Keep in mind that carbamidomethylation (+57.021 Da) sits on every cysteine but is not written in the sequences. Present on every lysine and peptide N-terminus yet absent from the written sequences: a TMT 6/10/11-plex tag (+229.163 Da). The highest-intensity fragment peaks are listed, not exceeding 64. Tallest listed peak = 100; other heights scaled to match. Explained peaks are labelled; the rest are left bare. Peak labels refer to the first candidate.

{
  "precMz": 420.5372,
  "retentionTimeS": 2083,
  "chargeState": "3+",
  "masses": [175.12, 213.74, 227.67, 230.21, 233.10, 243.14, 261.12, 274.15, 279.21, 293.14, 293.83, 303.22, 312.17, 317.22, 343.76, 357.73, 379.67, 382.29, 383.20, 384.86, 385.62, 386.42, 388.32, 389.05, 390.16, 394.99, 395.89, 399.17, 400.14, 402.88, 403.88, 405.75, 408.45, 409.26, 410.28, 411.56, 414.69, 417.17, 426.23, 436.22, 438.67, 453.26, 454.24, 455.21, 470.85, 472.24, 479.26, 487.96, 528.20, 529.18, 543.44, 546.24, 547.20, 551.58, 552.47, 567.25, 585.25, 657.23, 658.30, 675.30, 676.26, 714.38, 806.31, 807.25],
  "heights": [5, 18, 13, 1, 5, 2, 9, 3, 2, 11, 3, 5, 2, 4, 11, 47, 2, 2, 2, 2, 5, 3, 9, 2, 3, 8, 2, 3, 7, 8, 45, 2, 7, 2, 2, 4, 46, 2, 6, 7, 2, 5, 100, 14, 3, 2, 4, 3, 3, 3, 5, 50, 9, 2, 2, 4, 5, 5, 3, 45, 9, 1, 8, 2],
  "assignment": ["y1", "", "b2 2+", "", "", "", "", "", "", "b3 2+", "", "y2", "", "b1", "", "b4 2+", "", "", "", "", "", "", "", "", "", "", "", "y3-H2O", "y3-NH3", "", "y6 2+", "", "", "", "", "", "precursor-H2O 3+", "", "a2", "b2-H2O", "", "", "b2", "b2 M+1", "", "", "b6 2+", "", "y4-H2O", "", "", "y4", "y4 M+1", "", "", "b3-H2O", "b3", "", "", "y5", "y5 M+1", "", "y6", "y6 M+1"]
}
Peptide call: SHMEENQR
Conf.: very strong, 99%
Also possible: -
Elemental formula: C47[13C]4H83N16[15N]O18S; Calculated monoisotopic mass: 1258.5927 Da; Precursor mass error: -2.3 ppm; Matched intensity: 74%; Bond coverage: 6 of 7; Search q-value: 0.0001; From protein: Regulator of microtubule dynamics protein 3 (Rmdn3, Q66H15); Stretches of unproven order: E5-N6

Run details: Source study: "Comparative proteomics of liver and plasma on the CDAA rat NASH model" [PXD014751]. Sample source (organism): Rattus norvegicus. Experimental condition: strain: Han Wistar (RjHan:WI); time: 12 weeks on diet; diet: CDAA and CSAA animals mixed in one TMT plex. The protease used was trypsin. Precursors were fragmented using CID; instrument: Orbitrap Fusion Lumos. Fragment tolerance: 0.5 m/z.